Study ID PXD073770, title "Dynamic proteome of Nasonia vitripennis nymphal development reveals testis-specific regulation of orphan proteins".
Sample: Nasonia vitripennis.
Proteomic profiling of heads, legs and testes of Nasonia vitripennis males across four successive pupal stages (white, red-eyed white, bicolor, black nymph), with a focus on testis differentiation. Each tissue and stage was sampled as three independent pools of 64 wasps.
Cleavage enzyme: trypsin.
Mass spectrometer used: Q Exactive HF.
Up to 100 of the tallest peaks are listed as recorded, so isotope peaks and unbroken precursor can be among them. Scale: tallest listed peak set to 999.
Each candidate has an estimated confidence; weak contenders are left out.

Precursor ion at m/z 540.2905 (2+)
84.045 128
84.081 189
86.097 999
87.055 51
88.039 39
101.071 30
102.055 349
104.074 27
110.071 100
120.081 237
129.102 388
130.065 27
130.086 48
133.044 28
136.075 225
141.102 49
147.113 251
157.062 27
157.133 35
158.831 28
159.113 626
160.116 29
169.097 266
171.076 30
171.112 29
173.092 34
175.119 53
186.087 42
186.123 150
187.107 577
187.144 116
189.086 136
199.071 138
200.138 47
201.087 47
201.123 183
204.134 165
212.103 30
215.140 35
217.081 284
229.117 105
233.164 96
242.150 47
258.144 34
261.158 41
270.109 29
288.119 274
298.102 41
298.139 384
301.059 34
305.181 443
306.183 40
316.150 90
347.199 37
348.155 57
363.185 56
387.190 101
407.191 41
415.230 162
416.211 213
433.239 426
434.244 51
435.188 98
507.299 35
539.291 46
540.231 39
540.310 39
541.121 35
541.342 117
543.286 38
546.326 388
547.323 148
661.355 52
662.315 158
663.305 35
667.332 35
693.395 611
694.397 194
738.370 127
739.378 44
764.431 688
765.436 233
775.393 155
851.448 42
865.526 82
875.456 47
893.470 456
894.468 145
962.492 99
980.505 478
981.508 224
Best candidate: VSEAFIQTGK (confidence 99%)
Calculated monoisotopic mass: 1078.5659 Da
Precursor mass error: +0.5 ppm
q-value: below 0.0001
Neutral mass: 1078.566 Da
Stretches of unproven order: none
Peak assignments:
imm. E-H2O: 84.05
imm. K-NH3: 84.08
imm. L/I: 86.10
imm. Q: 101.07
imm. E: 102.06
imm. F: 120.08
y1-H2O: 129.10
y1-NH3: 130.09
y1: 147.11
a2: 159.11
a2 isotope: 160.12
b2-H2O: 169.10
internal EA-CO: 173.09
y2-H2O: 186.12
b2: 187.11
internal SE-CO: 189.09
internal SE-H2O: 199.07
internal EA: 201.09
y2: 204.13
internal SE: 217.08
internal FI-CO: 233.16
internal IQ: 242.15
internal FI: 261.16
internal SEA-H2O: 270.11
internal SEA: 288.12
b3-H2O: 298.14
y3: 305.18
y3 isotope: 306.18
b3: 316.15
y6++: 347.20
internal EAF: 348.16
b4: 387.19
y4-H2O: 415.23
y4-NH3: 416.21
y4: 433.24
y4 isotope: 434.24
internal SEAF: 435.19
y5: 546.33
y6: 693.40
y6 isotope: 694.40
y7: 764.43
y7 isotope: 765.44
b7: 775.39
y8-H2O: 875.46
y8: 893.47
y8 isotope: 894.47
y9-H2O: 962.49
y9: 980.51
y9 isotope: 981.51